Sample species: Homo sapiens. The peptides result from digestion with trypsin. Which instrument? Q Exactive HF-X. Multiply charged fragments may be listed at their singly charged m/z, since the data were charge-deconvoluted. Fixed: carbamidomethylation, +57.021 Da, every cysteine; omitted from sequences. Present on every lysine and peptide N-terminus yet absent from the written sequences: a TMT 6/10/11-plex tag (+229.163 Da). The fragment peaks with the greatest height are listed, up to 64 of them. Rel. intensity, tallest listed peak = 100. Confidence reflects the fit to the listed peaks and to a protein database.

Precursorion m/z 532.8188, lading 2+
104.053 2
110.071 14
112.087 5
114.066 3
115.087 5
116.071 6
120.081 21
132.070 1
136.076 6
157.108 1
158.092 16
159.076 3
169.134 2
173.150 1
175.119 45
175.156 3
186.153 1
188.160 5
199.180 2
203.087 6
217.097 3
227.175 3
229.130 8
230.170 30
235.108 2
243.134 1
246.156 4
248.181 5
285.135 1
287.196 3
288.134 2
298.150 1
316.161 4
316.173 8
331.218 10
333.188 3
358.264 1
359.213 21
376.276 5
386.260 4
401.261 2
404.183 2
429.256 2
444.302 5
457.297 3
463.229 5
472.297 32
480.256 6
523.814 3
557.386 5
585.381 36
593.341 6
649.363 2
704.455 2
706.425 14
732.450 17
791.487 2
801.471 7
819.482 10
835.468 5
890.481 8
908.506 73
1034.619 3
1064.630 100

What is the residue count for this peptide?
7 residues in total.

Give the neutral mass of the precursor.
A neutral mass of 1063.623 Da follows from (m/z − 1.00728) × 2.

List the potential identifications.
ELIFSAR (99%)

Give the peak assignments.
imm. R-NH3 112.087
imm. F 120.081
y1-H2O 157.108
y1-NH3 158.092
int. SA 159.076
y1 175.119
int. LI-CO 199.180
int. FS-H2O 217.097
int. LI 227.175
y2-NH3 229.130
cleaved tag 230.170
int. FS 235.108
y2 246.156
y3-NH3 316.161
a1 331.218
y3 333.188
b1 359.213
a2 444.302
y4-NH3 463.229
b2 472.297
y4 480.256
prec-H2O^2 523.814
a3 557.386
b3 585.381
y5 593.341
a4 704.455
y6 706.425
b4 732.450
a5 791.487
b5-H2O 801.471
b5 819.482
prec 1064.630

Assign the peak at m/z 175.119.
The m/z 175.119 peak is y1, meaning the last residue (R), charge 1+.

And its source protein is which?
Methylglutaconyl-CoA hydratase, mitochondrial (AUH, Q13825), residues 235 to 241.

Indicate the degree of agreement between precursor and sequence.
Error +0.2 ppm vs. calculated m/z 532.8187.